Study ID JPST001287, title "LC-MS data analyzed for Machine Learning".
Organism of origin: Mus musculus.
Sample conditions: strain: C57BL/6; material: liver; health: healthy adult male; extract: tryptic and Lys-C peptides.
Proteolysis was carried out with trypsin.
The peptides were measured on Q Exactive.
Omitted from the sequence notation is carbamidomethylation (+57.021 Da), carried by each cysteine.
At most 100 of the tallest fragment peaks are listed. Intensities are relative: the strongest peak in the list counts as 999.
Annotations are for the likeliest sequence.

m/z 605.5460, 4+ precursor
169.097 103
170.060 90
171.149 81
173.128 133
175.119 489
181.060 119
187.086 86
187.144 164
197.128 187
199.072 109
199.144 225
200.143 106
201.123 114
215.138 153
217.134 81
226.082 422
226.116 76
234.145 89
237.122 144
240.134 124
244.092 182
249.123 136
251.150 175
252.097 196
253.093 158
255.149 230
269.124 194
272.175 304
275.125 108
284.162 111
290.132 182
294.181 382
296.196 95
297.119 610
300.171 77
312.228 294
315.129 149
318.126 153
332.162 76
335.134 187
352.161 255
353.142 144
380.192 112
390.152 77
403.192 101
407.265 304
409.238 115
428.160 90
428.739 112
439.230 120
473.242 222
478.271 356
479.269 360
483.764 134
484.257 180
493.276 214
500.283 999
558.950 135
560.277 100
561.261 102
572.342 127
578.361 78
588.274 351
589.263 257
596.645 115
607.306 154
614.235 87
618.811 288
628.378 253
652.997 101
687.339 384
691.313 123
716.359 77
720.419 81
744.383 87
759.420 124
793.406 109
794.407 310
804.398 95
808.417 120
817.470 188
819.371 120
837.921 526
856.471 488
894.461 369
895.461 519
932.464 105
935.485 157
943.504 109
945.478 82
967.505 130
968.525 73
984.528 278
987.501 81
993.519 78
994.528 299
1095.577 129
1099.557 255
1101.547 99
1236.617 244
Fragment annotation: 175.12 (y1 +R) | 500.28 (y4 +PLD) | 628.38 (y5 +K) | 759.42 (y6 +M) | 856.47 (y7 +P) | 428.74 (y7++) | 984.53 (y8 +Q) | 1099.56 (y9 +D) | 1236.62 (y10 +H) | 618.81 (y10++) | 687.34 (y11++ +H) | 794.41 (y13++ +TI) | 837.92 (y14++ +S) | 558.95 (y14+++) | 894.46 (y15++ +L) | 596.65 (y15+++) | 987.50 (y16++ +W) | 244.09 (b2 +EN) | 315.13 (b3 +A) | 967.51 (y8-NH3) | 483.76 (y8-H2O++) | 484.26 (y8-NH3++) | 226.08 (b2-H2O) | 297.12 (b3-H2O) | 428.16 (b4-H2O) | 614.24 (b5-H2O) | 390.15 (int(HHD)) | 439.23 (int(STIH))
Putative IDs:
- ENAMWLSTIHHDQPMKPLDR, firm
Chemical formula: C105H163N31O31S2
Calculated monoisotopic mass: 2418.1573 Da
Error: -1.0 ppm
Bonds covered: 15 of 19
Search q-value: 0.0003
Organism: Mus musculus
Measured neutral mass: 2418.155 Da
Order taken from the database: E1-N2, T8-I9, P17-D19